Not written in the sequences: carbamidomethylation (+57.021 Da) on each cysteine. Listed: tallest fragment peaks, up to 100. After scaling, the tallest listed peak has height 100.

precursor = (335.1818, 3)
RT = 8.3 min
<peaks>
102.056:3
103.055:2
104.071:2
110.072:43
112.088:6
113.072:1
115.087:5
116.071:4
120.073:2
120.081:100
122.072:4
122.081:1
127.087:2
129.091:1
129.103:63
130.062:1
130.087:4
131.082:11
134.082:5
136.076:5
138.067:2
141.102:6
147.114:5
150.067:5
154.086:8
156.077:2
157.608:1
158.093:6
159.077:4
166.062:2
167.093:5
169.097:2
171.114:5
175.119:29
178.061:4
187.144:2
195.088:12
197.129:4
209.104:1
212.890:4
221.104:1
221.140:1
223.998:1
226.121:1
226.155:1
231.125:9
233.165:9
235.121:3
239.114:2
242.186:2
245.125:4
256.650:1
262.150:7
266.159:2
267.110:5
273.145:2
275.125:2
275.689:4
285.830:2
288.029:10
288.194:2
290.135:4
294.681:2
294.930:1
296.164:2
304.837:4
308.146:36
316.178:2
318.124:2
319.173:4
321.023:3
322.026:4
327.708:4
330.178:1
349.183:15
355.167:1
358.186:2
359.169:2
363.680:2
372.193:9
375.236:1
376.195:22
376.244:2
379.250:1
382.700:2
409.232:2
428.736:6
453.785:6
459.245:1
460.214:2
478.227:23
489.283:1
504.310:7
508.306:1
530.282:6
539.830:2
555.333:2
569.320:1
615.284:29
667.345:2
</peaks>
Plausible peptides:
1) FLKHESSR (99%)
Modified residues: none | Formula: C44H70N14O13 | Mass error: -1.1 ppm | Matched intensity: 52% | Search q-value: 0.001 | Neutral mass: 1002.524 Da | Residues the ladder does not order: none
Ions assigned: 175.119 y1, 262.150 y2, 349.183 y3, 478.227 y4, 615.284 y5, 308.146 y5++, 372.193 y6++, 428.736 y7++, 158.093 y1-NH3, 245.125 y2-NH3, 460.214 y4-H2O, 363.680 y6-NH3++, 508.306 b4-H2O, 319.173 b5-H2O++, 233.165 a2, 239.114 int HE-CO, 242.186 int LK, 266.159 int KH, 267.110 int HE, 102.056 Imm-E, 110.072 Imm-H, 112.088 Imm-R-NH3, 120.081 Imm-F

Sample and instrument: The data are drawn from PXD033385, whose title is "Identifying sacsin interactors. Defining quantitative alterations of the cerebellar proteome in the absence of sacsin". The study covers Homo sapiens and Mus musculus. The peptides result from digestion with trypsin. Acquired with HCD fragmentation.